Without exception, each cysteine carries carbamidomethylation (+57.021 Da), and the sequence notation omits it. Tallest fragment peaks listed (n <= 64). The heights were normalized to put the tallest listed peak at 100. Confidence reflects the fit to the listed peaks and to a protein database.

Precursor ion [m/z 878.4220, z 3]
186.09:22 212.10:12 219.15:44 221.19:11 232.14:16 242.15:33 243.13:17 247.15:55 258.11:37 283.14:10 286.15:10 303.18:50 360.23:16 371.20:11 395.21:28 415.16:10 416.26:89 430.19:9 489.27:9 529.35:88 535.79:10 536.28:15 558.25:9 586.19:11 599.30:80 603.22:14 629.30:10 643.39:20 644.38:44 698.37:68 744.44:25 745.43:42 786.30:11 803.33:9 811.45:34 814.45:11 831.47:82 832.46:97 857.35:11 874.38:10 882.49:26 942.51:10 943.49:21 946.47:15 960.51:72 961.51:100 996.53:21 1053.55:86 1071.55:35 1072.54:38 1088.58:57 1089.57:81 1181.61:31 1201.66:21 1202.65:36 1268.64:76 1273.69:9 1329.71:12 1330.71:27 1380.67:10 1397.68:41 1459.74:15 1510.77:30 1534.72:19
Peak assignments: {"y2": 303.18, "y3": 416.26, "y4": 529.35, "y5": 644.38, "y6": 745.43, "y7": 832.46, "y8": 961.51, "y9": 1089.57, "y10": 1202.65, "y11": 1273.69, "y12": 1330.71, "y13": 1459.74, "b2": 186.09, "b4": 415.16, "b6": 603.22, "b8": 803.33, "b9": 874.38, "y2-NH3": 286.15, "y7-H2O": 814.45, "y8-H2O": 943.49, "y9-H2O": 1071.55, "y9-NH3": 1072.54, "y9-H2O(2+)": 536.28, "b6-NH3": 586.19, "b8-NH3": 786.30, "b9-NH3": 857.35, "int. LQ": 242.15, "int. QE": 258.11, "int. LQE": 371.20, "int. QTAE": 430.19}
Possible identities:
1. NANDGMSLAQTAEGALQESTN[Deamidated]ILQR (speculative)
2. NANDGMSLAQTAEGALQ[Deamidated]ESTNILQR (speculative)
3. NANDGMSLAQTAEGALQESTNILQR via the M+1 peak (speculative)

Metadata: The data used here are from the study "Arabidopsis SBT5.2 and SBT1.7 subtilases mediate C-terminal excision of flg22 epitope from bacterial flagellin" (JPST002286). The study sought Arabidopsis apoplastic proteases that cleave bacterial flagellin at the C-terminus of the flg22 epitope. Proteins secreted into submerged culture medium were separated by native two-dimensional electrophoresis, active gel pieces were found with a fluorescence-quenching substrate and identified by in-gel digestion proteomics. Flagellin digests made with medium from wild-type and subtilase mutant plants were compared, and the leaf apoplast proteome was compared with the submerged culture medium proteome. Sample conditions: organism: Arabidopsis thaliana; strain: Columbia; material: submerged culture medium; genotype: wild type; medium: B5 liquid medium with 1% sucrose; extract: Lys-C/trypsin digest. Proteins were proteolysed with trypsin. Instrument: Q Exactive (fragmentation by HCD).